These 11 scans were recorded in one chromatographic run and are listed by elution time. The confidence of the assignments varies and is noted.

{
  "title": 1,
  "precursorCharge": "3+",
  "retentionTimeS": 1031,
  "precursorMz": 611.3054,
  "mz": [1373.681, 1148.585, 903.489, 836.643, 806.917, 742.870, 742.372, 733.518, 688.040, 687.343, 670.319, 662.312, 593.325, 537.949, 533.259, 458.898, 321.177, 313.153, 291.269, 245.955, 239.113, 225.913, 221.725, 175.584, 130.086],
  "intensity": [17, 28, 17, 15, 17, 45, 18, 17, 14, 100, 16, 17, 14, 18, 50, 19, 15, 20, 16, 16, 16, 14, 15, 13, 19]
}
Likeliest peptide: TTQQPQSGTLKEPDSSK, 0.90
Peak identities:
130.09,y1-NH3
313.15,b3-H2O
321.18,y3
533.26,y5
662.31,y6
687.34,y13++
742.37,y14-H2O++
742.87,y14-NH3++
903.49,y8
1148.59,y11
1373.68,y13

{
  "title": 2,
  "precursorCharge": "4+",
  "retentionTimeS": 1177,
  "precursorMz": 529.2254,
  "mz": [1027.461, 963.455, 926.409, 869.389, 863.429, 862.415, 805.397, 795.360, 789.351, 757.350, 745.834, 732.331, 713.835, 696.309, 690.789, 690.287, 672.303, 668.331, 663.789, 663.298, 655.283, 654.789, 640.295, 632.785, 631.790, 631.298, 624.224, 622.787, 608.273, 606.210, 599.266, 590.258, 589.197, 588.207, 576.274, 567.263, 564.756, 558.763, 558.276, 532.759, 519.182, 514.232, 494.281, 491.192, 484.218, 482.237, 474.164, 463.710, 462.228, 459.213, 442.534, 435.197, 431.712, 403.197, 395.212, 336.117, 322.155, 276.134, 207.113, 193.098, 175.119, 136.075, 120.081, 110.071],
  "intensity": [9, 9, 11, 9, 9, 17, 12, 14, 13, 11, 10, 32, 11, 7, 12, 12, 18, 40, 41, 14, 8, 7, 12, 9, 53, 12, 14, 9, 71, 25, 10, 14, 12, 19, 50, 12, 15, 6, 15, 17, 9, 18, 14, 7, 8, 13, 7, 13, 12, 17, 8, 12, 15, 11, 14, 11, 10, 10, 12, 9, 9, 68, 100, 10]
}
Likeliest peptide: YGDGGSSFQSTTGHC[Propionamide]VHM[Oxidation]R, 0.90
Peak identities:
110.07,imm(H)
120.08,imm(F)
136.08,imm(Y)
175.12,y1
193.10,a2
276.13,int(FQ)
322.16,y2
336.12,b3
403.20,y6-CH4SO++
431.71,y7-CH4SO++
435.20,y6++
459.21,y3
463.71,y7++
482.24,y8-CH4SO++
494.28,y4-CH4SO
514.23,y8++
519.18,b6-H2O
532.76,y9-CH4SO++
558.28,y4
564.76,y9++
576.27,y10-CH4SO++
599.27,y10-H2O++
606.21,b7-H2O
608.27,y10++
624.22,b7
663.30,y11-H2O++
663.79,y11-NH3++
668.33,y5-CH4SO
672.30,y11++
713.84,y12-CH4SO++
732.33,y5
745.83,y12++
757.35,y13-CH4SO++
789.35,y13++
862.42,y7-CH4SO
869.39,y6
926.41,y7
963.46,y8-CH4SO
1027.46,y8

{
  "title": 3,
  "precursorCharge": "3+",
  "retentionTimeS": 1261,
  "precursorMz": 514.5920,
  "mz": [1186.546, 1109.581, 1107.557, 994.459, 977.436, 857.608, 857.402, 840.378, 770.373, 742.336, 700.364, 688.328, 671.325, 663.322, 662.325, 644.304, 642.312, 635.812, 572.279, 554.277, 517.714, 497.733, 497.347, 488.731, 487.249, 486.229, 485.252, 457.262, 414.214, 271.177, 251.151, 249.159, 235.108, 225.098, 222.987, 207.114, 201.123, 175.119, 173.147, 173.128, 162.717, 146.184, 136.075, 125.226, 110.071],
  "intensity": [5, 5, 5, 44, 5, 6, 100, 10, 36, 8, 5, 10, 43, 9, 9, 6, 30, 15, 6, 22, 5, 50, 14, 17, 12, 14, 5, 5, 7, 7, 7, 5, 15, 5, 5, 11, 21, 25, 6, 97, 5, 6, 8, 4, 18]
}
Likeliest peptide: SLAYIHSQGVC[Propionamide]HR, 0.75
Peak identities:
110.07,imm(H)
136.08,imm(Y)
173.13,a2
175.12,y1
201.12,b2
207.11,int(AY-CO)
225.10,int(HS)
235.11,int(AY)
251.15,int(IH)
414.21,int(YIH)
485.25,int(AYIH)
486.23,y3
488.73,y8-H2O++
497.73,y8++
554.28,y9++
635.81,y10++
642.31,y5
662.33,y11-H2O++
671.33,y11++
770.37,y6
840.38,y7-NH3
857.40,y7
977.44,y8-NH3
994.46,y8
1107.56,y9

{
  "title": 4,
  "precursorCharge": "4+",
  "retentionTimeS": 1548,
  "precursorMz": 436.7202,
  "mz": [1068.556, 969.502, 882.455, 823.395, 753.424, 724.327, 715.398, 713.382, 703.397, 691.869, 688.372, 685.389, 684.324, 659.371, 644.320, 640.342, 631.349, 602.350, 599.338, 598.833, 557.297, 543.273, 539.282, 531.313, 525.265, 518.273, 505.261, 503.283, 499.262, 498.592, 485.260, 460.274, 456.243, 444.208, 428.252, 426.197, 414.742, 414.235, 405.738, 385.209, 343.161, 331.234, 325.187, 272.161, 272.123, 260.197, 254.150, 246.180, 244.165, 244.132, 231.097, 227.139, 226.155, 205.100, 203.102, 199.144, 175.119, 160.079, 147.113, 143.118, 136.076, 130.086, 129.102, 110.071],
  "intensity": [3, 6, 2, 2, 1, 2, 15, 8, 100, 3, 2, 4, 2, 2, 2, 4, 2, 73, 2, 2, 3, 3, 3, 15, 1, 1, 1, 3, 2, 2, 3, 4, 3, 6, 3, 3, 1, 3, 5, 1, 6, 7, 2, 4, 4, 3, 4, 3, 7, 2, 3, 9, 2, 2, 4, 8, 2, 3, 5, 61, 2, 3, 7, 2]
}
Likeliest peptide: MTEADKVSELHQEVK, 0.90
Peak identities:
110.07,imm(H)
129.10,y1-H2O
130.09,y1-NH3
147.11,y1
205.10,a2
246.18,y2
485.26,y8++
503.28,y4
598.83,y10++
599.34,y10++ 13C
640.34,y5
691.87,y12++
753.42,y6
882.46,y7
969.50,y8
1068.56,y9

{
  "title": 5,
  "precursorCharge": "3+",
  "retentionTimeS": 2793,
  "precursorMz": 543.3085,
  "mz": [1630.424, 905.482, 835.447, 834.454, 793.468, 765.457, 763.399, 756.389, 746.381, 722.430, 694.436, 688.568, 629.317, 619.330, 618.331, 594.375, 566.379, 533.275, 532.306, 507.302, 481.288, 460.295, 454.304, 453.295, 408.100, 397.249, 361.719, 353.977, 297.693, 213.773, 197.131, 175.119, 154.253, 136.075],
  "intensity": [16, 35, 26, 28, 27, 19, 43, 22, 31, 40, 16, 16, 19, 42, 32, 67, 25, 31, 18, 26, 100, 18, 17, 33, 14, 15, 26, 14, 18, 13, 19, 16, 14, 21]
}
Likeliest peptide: ARPGVLQAAQQFNVK as its M+1 isotope, 0.90
Peak identities:
297.69,b6++
361.72,b7++
453.30,a5
481.29,b5
507.30,y4
566.38,a6
594.38,b6
618.33,y5-NH3
619.33,y5-NH3 13C
694.44,a7
722.43,b7
746.38,y6-NH3
763.40,y6
793.47,b8
834.45,y7
905.48,y8

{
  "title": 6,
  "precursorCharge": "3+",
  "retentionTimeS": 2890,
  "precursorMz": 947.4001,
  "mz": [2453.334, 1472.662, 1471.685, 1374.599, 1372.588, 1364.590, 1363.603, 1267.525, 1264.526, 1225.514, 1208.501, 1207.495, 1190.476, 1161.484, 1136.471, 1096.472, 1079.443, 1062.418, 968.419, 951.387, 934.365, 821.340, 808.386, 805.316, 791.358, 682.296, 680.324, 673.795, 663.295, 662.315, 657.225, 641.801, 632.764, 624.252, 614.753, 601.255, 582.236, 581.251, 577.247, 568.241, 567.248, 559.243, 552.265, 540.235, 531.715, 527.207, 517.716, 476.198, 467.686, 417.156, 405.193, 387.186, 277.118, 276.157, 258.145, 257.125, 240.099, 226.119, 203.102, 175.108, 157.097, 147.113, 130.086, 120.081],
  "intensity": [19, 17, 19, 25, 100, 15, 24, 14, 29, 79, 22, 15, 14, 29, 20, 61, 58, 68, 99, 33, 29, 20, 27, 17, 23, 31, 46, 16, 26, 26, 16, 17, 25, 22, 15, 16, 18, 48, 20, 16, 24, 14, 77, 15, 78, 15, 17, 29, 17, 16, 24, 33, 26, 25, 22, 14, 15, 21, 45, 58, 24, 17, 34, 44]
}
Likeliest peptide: TTPQYM[Oxidation]ENMEQVFEQC[Carbamidomethyl]QQFEEK, 0.55; TTPQYMENM[Oxidation]EQVFEQC[Carbamidomethyl]QQFEEK, 0.40
The peaks do not settle the modification site.
Peak identities for the first candidate:
120.08,imm(F)
130.09,y1-NH3
147.11,y1
175.11,a2
203.10,b2
226.12,int(PQ)
257.13,int(QQ)
258.15,y2-H2O
276.16,y2
277.12,int(FE)
387.19,y3-H2O
417.16,int(QC[Carbamidomethyl]Q)
476.20,y7-NH3++
552.27,y4
662.32,y5-H2O
663.30,y5-NH3
680.32,y5
791.36,y6-NH3
808.39,y6
951.39,y7-NH3
968.42,y7
1079.44,y8-NH3
1096.47,y8
1207.50,y9-H2O
1208.50,y9-H2O 13C
1225.51,y9
1372.59,y10

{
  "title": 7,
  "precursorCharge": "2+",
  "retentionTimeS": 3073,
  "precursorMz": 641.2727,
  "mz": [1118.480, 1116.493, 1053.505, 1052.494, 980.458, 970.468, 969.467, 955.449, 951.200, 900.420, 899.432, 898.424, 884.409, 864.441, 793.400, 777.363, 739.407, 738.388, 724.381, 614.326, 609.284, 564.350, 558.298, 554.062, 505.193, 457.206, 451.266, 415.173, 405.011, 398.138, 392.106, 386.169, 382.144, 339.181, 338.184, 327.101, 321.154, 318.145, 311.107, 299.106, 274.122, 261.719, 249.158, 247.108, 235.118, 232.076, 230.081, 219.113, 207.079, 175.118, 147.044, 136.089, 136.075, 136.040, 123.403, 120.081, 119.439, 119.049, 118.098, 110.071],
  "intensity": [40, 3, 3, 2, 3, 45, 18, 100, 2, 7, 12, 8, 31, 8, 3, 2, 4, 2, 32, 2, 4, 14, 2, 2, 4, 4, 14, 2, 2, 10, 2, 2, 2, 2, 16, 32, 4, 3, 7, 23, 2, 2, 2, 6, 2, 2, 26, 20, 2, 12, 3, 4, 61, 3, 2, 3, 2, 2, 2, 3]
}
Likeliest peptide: YM[Dioxidation]AC[Carbamidomethyl]C[Carbamidomethyl]LLYR, 0.90
Peak identities:
136.08,imm(Y)
175.12,y1
232.08,int(AC[Carbamidomethyl])
274.12,int(C[Carbamidomethyl]L)
299.11,a2
321.15,y2-NH3
327.10,b2
338.18,y2
392.11,int(AC[Carbamidomethyl]C[Carbamidomethyl])
398.14,b3
451.27,y3
505.19,int(AC[Carbamidomethyl]C[Carbamidomethyl]L)
564.35,y4
724.38,y5
884.41,y6
955.45,y7
1118.48,y8

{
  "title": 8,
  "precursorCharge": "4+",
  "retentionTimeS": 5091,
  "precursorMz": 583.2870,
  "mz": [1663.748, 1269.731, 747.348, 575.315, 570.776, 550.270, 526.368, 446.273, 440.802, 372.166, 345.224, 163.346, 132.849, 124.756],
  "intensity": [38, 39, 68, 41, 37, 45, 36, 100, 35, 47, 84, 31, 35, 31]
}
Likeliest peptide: YAHLFDLC[Carbamidomethyl]LVHN[Deamidated]GVDETLGR, 0.90
Peak identities:
345.22,y3
372.17,b3
446.27,y4
575.32,y5
747.35,b6

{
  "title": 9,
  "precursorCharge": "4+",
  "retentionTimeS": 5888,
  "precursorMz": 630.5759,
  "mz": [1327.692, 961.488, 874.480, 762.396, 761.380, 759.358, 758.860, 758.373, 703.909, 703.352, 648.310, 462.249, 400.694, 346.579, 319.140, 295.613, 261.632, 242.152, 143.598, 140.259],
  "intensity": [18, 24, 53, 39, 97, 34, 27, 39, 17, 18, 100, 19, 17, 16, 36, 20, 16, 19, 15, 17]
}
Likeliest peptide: HGPAVADLLLQAYQFHAASPLHY, 0.90
Peak identities:
319.14,y2
462.25,b5
648.31,b7
758.37,y7
761.38,b8
874.48,b9

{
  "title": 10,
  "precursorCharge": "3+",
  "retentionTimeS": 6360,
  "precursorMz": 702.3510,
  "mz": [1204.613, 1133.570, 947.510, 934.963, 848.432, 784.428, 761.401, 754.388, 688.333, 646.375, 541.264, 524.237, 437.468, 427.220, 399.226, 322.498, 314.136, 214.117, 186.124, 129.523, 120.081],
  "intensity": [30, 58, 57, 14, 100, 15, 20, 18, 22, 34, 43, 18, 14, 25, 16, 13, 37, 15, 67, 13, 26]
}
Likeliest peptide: NVPTDINFAN[Deamidated]AVSDALDSLK, 0.80; NVPTDIN[Deamidated]FANAVSDALDSLK, 0.10
Peak identities for the first candidate:
120.08,imm(F)
186.12,a2
214.12,b2
314.14,int(PTD)
427.22,int(PTDI)
541.26,int(PTDIN)
646.38,y6
688.33,int(PTDINF)
761.40,y7
848.43,y8
947.51,y9
1133.57,y11
1204.61,y12

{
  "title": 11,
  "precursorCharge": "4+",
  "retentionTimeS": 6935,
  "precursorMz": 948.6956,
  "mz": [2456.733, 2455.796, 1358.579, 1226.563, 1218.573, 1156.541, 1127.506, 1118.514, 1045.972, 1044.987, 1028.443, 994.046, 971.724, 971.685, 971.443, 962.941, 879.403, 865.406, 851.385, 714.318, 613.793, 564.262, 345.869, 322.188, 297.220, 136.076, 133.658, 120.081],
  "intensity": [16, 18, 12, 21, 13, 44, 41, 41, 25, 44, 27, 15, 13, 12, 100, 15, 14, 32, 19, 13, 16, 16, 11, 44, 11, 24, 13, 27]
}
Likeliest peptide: DVLM[Oxidation]QDFYVVESIFFPSEGSNLTPAHHYNDFR as its M+1 isotope, 0.90
Peak identities:
120.08,imm(F)
136.08,imm(Y)
322.19,y2
714.32,y5
851.39,y6
879.40,y15++
962.94,y17-NH3++
971.44,y17++
1028.44,b8
1044.99,y18++
1118.51,y19++
1127.51,b9
1156.54,y9
1218.57,y21++
1226.56,b10

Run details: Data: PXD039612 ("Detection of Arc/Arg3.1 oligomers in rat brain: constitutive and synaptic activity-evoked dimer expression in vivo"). Origin (species): Rattus norvegicus. Proteolysis: trypsin. Data were collected with HCD fragmentation on Orbitrap Exploris 480.